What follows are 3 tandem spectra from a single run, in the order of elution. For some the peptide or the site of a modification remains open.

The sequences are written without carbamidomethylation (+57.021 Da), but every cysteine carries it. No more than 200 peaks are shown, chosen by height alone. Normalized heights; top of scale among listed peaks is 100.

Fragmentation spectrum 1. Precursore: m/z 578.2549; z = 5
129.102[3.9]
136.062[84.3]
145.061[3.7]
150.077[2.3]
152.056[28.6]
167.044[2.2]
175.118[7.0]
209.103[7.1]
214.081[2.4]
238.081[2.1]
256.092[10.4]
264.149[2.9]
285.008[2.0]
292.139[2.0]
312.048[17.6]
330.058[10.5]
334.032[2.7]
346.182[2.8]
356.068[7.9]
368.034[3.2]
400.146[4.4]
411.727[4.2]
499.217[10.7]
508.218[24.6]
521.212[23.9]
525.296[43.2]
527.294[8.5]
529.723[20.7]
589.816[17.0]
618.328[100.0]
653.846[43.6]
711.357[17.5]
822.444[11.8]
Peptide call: unassigned

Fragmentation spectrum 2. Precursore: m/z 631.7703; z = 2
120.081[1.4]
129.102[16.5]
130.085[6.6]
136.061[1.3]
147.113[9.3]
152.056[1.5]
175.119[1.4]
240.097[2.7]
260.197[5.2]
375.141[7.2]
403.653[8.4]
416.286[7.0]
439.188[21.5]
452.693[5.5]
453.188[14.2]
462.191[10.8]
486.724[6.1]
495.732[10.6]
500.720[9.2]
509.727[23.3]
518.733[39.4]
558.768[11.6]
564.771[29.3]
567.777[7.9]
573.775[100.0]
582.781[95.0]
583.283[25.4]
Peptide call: unidentified

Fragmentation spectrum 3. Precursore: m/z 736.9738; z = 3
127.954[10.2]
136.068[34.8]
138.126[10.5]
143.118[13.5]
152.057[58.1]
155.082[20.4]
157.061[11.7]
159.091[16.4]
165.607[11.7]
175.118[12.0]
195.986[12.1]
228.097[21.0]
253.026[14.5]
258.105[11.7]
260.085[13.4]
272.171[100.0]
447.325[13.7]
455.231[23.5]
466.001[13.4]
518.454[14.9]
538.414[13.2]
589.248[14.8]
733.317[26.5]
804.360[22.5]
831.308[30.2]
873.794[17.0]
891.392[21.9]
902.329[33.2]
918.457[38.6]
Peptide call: unassigned

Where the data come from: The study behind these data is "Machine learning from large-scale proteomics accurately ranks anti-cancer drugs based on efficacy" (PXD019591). Source species: Homo sapiens. The peptides come from proteins digested with trypsin. The instrument used was Q Exactive Plus.